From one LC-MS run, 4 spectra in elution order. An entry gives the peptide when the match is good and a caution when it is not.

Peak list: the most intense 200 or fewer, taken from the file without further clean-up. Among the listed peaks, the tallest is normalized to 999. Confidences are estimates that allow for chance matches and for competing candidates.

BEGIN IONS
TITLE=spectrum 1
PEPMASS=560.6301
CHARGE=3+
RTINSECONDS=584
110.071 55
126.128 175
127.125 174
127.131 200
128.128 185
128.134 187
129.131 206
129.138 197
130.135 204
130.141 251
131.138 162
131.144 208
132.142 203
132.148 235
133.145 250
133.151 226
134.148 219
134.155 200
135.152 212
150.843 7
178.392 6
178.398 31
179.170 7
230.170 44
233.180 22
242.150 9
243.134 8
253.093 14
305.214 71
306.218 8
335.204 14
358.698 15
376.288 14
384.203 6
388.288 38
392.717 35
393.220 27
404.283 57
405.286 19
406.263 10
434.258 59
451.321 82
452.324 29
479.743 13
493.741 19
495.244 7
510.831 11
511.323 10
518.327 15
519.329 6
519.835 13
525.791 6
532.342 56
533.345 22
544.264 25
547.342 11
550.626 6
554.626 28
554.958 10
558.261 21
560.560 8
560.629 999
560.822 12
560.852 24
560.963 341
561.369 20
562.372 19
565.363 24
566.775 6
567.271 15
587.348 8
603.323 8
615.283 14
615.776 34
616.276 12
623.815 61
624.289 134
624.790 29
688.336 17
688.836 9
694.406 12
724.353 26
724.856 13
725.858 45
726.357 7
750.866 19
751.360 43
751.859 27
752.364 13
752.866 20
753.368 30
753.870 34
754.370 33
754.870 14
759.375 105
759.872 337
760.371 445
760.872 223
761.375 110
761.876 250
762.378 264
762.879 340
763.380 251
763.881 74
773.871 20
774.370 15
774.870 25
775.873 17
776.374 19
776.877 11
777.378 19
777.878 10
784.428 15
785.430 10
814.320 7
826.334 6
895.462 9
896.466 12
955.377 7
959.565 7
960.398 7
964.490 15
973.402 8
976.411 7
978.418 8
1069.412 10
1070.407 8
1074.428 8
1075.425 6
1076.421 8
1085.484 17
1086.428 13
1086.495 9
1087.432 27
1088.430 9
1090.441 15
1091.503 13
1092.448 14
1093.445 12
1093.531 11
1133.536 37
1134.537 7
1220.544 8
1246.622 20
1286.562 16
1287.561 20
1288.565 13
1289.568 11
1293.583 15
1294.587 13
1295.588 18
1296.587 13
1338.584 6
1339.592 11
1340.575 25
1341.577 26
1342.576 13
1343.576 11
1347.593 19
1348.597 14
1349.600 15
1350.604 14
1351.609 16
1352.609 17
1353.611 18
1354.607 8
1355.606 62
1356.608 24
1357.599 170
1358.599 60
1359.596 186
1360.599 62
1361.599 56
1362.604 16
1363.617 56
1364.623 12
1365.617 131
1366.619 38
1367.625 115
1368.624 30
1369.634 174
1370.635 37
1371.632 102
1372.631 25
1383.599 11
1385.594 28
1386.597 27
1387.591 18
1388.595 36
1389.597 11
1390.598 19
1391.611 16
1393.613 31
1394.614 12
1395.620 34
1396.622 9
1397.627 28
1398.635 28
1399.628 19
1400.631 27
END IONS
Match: no confident match
Observed mass: 1678.868 Da

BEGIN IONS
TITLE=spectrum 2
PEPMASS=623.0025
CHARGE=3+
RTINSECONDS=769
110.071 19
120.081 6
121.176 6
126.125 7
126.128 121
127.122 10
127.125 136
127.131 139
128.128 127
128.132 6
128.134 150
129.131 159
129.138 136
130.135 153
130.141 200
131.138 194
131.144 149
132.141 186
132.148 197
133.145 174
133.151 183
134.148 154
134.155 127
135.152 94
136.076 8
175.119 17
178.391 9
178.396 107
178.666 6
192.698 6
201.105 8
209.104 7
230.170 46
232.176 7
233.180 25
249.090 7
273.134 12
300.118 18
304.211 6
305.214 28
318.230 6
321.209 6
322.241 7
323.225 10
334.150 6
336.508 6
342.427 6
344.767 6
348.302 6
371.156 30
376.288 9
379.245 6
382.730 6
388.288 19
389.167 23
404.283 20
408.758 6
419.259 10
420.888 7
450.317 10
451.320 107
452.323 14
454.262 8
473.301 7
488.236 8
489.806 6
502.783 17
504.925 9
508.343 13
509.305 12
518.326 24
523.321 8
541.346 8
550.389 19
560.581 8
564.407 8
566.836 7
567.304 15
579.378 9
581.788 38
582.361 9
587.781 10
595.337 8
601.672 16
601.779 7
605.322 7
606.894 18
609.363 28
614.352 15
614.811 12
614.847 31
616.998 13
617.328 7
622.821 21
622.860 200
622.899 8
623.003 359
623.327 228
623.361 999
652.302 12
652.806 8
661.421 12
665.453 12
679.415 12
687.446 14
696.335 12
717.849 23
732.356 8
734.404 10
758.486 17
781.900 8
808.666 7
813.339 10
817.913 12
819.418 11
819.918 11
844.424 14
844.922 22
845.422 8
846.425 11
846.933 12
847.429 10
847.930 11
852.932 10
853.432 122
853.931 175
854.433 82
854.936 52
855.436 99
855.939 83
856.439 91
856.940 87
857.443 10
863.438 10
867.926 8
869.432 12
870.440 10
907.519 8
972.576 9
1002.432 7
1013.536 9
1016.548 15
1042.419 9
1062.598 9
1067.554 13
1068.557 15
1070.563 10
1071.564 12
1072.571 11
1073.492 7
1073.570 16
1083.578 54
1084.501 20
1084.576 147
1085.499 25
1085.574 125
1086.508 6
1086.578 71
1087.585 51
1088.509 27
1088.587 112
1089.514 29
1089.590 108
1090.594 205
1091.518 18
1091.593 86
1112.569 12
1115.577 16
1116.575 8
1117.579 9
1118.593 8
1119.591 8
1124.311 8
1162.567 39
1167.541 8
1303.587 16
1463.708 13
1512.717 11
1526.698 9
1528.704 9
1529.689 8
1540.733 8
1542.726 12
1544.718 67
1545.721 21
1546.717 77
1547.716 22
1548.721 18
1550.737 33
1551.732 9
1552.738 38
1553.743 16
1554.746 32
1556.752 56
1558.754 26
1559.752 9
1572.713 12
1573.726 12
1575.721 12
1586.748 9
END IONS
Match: (tmtpro)-VSNEETSETIK(tmtpro), carrying a sodium ion in place of a proton (+21.982 Da) at an undetermined site (prob. 40%) or none of these (prob. 60%)
Observed mass: 1865.986 Da
Annotated peaks:
| m/z | ion |
|---|---|
| 126.125 | tag reporter |
| 126.128 | tag reporter |
| 127.122 | tag reporter |
| 127.125 | tag reporter |
| 127.131 | tag reporter |
| 128.128 | tag reporter |
| 128.132 | tag reporter |
| 128.134 | tag reporter |
| 129.131 | tag reporter |
| 129.138 | tag reporter |
| 130.135 | tag reporter |
| 130.141 | tag reporter |
| 131.138 | tag reporter |
| 131.144 | tag reporter |
| 132.141 | tag reporter |
| 132.148 | tag reporter |
| 133.145 | tag reporter |
| 133.151 | tag reporter |
| 134.148 | tag reporter |
| 134.155 | tag reporter |
| 135.152 | tag reporter |
| 305.214 | whole tag |
| 376.288 | a1+ |
| 404.283 | b1+ |
| 451.320 | y1+ |
| 452.323 | y1+ isotope |
| 473.301 | b2-H2O+ |
| 502.783 | y6++ |
| 564.407 | y2+ |
| 567.304 | y7++ |
| 616.998 | precursor-H2O+++ |
| 617.328 | precursor-H2O+++ isotope |
| 623.003 | precursor+++ |
| 665.453 | y3+ |
| 732.356 | y10++ |
| 734.404 | b4+ |
| 846.425 | b5-NH3+ |
| 847.429 | b5-NH3+ isotope |
| 863.438 | b5+ |
| 1115.577 | y7-H2O+ |
| 1116.575 | y7-H2O+ isotope |
| 1117.579 | y7-H2O+ 2nd isotope |
| 1118.593 | y7-H2O+ 3rd isotope |
| 1303.587 | b9+ |
| 1463.708 | y10+ |

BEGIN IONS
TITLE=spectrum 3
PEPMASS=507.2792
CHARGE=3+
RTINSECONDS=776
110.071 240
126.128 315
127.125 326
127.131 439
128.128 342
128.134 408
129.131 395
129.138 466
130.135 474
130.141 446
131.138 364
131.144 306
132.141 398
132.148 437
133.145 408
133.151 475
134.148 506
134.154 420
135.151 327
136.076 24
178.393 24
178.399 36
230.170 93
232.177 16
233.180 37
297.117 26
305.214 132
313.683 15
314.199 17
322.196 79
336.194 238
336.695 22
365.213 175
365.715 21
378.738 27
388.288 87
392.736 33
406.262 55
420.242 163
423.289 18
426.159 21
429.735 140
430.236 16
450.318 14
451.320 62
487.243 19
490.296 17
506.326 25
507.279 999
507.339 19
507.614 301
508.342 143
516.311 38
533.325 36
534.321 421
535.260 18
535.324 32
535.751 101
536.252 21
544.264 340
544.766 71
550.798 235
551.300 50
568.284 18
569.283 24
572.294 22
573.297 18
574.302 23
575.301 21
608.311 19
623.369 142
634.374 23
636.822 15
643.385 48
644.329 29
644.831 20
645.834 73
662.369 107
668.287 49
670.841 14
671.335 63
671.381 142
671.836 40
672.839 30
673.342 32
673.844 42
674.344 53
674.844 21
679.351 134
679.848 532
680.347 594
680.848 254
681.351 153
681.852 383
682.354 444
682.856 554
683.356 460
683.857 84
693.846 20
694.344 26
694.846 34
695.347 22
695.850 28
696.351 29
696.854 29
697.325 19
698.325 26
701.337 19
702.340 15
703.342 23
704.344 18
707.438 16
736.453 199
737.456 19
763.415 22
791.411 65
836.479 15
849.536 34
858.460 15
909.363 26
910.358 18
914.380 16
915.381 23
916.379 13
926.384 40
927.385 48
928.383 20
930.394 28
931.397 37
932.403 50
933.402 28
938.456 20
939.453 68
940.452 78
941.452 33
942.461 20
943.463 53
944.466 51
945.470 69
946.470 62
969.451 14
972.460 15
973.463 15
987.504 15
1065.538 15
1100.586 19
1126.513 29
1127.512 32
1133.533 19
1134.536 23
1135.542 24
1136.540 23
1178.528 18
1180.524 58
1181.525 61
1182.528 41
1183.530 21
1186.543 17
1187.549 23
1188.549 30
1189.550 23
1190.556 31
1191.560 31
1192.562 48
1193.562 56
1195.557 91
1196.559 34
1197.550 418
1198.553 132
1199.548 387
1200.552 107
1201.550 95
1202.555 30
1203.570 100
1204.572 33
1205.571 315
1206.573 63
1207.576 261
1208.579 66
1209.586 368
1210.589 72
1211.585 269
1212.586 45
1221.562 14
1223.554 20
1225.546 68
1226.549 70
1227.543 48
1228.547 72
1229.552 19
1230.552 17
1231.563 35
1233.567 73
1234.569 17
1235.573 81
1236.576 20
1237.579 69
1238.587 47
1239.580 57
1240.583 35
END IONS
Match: not identified
Observed mass: 1518.816 Da

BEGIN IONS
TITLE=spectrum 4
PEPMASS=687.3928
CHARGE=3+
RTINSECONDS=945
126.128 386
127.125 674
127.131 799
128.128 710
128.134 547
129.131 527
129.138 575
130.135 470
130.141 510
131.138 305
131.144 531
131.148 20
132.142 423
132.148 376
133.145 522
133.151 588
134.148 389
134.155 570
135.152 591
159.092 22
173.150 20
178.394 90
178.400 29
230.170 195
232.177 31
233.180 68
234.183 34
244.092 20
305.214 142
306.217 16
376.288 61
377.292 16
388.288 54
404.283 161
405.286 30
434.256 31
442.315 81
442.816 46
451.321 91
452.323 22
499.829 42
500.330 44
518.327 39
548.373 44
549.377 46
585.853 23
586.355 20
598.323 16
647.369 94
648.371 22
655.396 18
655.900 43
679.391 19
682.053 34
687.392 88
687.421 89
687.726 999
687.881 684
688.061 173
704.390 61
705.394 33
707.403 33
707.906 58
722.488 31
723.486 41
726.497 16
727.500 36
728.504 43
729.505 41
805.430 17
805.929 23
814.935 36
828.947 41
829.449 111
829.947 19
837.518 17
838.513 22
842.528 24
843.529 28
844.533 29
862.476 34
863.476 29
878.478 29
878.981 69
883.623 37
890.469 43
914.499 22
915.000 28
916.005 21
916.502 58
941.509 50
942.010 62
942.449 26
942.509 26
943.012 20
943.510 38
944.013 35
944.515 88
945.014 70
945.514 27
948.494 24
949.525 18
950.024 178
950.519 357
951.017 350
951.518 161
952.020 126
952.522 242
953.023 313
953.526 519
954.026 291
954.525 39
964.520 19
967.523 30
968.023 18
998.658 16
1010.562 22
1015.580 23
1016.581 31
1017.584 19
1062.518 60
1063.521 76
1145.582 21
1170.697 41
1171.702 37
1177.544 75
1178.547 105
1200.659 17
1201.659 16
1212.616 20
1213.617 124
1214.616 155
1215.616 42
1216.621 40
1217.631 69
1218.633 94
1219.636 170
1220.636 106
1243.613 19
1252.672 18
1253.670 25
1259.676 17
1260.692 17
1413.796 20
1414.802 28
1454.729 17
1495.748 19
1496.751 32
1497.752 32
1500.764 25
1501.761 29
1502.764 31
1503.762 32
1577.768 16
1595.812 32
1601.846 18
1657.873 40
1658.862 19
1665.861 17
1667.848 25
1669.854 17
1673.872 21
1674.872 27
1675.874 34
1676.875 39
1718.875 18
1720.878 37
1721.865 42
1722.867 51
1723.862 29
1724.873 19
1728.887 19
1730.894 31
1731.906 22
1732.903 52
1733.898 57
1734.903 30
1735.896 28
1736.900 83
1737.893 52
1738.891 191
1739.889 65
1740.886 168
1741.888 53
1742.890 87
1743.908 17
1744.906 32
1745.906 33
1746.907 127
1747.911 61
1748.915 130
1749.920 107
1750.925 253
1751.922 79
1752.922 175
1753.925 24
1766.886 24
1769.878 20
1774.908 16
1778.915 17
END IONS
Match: (tmtpro)-VNQ(deam)GWGDDK(tmtpro)K(tmtpro) (prob. 85%) or none of these (prob. 15%)
Molecular formula: C73[13C]21H149N17[15N]6O27 | Intensity explained: 52% | Observed mass: 2059.157 Da
Annotated peaks:
| m/z | ion |
|---|---|
| 126.128 | tag reporter |
| 127.125 | tag reporter |
| 127.131 | tag reporter |
| 128.128 | tag reporter |
| 128.134 | tag reporter |
| 129.131 | tag reporter |
| 129.138 | tag reporter |
| 130.135 | tag reporter |
| 130.141 | tag reporter |
| 131.138 | tag reporter |
| 131.144 | tag reporter |
| 131.148 | tag reporter |
| 132.142 | tag reporter |
| 132.148 | tag reporter |
| 133.145 | tag reporter |
| 133.151 | tag reporter |
| 134.148 | tag reporter |
| 134.155 | tag reporter |
| 135.152 | tag reporter |
| 159.092 | imm W |
| 305.214 | whole tag |
| 306.217 | whole tag isotope |
| 376.288 | a1+ |
| 377.292 | a1+ isotope |
| 404.283 | b1+ |
| 405.286 | b1+ isotope |
| 442.315 | y2++ |
| 442.816 | y2++ isotope |
| 451.321 | y1+ |
| 452.323 | y1+ isotope |
| 499.829 | y3++ |
| 500.330 | y3++ isotope |
| 518.327 | b2+ |
| 585.853 | y5++ |
| 586.355 | y5++ isotope |
| 647.369 | b3+ |
| 648.371 | b3+ isotope |
| 687.392 | precursor+++ |
| 704.390 | b4+ |
| 705.394 | b4+ isotope |
| 707.403 | y7++ |
| 805.430 | b9++ |
| 805.929 | b9++ isotope |
| 828.947 | y9++ |
| 862.476 | a5+ |
| 863.476 | a5+ isotope |
| 883.623 | y2+ |
| 890.469 | b5+ |
| 998.658 | y3+ |
| 1062.518 | b7+ |
| 1063.521 | b7+ isotope |
| 1170.697 | y5+ |
| 1171.702 | y5+ isotope |
| 1177.544 | b8+ |
| 1178.547 | b8+ isotope |
| 1413.796 | y7+ |
| 1414.802 | y7+ isotope |

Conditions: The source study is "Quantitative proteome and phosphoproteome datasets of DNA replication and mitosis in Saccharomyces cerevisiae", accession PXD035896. The sample was taken from Saccharomyces cerevisiae. Experimental condition: strain: W303; material: cells; genotype: wild type; medium: YEPD (yeast extract, peptone, glucose); method: TMT isobaric labelling. Protein cleavage by trypsin. Fragment ions were generated by HCD.